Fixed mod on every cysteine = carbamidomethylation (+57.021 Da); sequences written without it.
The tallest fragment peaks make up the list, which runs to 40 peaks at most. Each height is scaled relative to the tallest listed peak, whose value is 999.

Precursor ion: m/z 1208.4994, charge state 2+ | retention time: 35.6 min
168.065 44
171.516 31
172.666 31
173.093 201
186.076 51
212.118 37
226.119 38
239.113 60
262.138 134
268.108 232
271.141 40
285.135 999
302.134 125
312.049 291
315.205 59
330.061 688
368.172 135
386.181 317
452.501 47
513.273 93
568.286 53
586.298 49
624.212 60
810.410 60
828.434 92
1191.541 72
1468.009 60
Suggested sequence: FHTLSGGKPQM[Oxidation]EGADDYTESDD 0.60
Peak identities: 226.119 [PQ internal] | 239.113 [HT internal] | 285.135 [b2] | 368.172 [b3-H2O] | 386.181 [b3] | 568.286 [b5-H2O] | 586.298 [b5] | 810.410 [b8-H2O] | 828.434 [b8]

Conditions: Runs appear to be phosphoproteomic analyses (HAMMOC phosphopeptide enrichment) of Klebsiella pneumoniae and a magA-related sample. The digesting enzyme was trypsin.